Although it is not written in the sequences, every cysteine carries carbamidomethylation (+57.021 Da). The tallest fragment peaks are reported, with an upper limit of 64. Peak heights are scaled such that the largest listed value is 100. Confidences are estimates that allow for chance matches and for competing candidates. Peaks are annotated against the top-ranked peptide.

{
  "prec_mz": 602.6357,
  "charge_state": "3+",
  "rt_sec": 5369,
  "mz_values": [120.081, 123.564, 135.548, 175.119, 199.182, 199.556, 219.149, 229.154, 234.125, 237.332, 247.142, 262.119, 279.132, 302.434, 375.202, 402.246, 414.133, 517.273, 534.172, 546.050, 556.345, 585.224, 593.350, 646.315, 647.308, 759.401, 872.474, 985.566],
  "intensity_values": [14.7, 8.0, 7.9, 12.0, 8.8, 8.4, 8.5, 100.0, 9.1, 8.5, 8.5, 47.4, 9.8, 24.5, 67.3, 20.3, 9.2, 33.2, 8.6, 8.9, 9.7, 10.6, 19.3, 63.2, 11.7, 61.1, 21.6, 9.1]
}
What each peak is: 120.081 [imm(F)]; 175.119 [y1]; 219.149 [a2]; 247.142 [b2]; 402.246 [y3]; 517.273 [y4]; 646.315 [y5]; 759.401 [y6]; 872.474 [y7]; 985.566 [y8]
Best candidate: VFDENESLLLEDNIR 99%
Mods: none; Molecular formula: C78H124N20O29; Calculated mass: 1804.8843 Da; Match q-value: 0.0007; Precursor neutral mass: 1804.885 Da; Peptide ends: one end was not made by the enzyme

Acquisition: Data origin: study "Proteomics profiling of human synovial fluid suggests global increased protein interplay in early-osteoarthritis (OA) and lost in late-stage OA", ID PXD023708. Derived from Homo sapiens. Conditions of this sample: material: synovial fluid; clinical group: knee osteoarthritis. The peptides result from digestion with trypsin. Acquisition: HCD on Q Exactive HF-X.